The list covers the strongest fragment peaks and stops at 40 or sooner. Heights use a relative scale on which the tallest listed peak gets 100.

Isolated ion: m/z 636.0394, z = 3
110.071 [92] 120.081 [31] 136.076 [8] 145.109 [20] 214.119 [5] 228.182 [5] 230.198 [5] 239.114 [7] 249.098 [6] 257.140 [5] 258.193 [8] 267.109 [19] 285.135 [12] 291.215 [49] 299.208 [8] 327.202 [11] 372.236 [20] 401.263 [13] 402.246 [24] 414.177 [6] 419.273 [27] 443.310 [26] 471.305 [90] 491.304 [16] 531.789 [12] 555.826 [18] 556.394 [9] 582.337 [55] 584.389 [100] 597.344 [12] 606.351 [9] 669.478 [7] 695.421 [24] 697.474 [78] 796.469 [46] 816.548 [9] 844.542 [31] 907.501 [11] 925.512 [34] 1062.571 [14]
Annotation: 291.22: y_1 +K[+144.1021], 419.27: y_2 +Q, 582.34: y_3 +Y, 695.42: y_4 +L, 796.47: y_5 +T, 925.51: y_6 +E, 1062.57: y_7 +H, 531.79: y_7++, 258.19: b_1 +[+144.1021]-I, 372.24: b_3 +GG, 471.31: b_4 +V, 584.39: b_5 +I, 697.47: b_6 +L, 844.54: b_7 +F, 491.30: b_8++ +H, 555.83: b_9++ +E, 606.35: b_10++ +T, 401.26: y_2-H2O, 402.25: y_2-NH3, 907.50: y_6-H2O, 597.34: b_10-H2O++, 230.20: a_1, 443.31: a_4, 556.39: a_5, 669.48: a_6, 816.55: a_7, 214.12: int. GGV, 239.11: int. HE-CO, 249.10: int. HE-H2O, 257.14: int. FH-CO, 267.11: int. HE, 285.14: int. FH, 327.20: int. GGVI, 414.18: int. FHE, 110.07: H immonium, 120.08: F immonium, 136.08: Y immonium, 145.11: intact tag
Ranked matches:
1) [+144.1021]-IGGVILFHETLYQK[+144.1021] (confidence 99%)
Mods: an iTRAQ 4-plex tag on the N-terminus and an iTRAQ 4-plex tag on K14 | Theoretical neutral mass: 1905.0968 Da | Backbone bonds with an ion: 12 of 13 | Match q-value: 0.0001

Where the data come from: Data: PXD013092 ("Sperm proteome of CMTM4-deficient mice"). The sample under study is from Mus musculus. Proteins were proteolysed with trypsin. The data come from Q Exactive.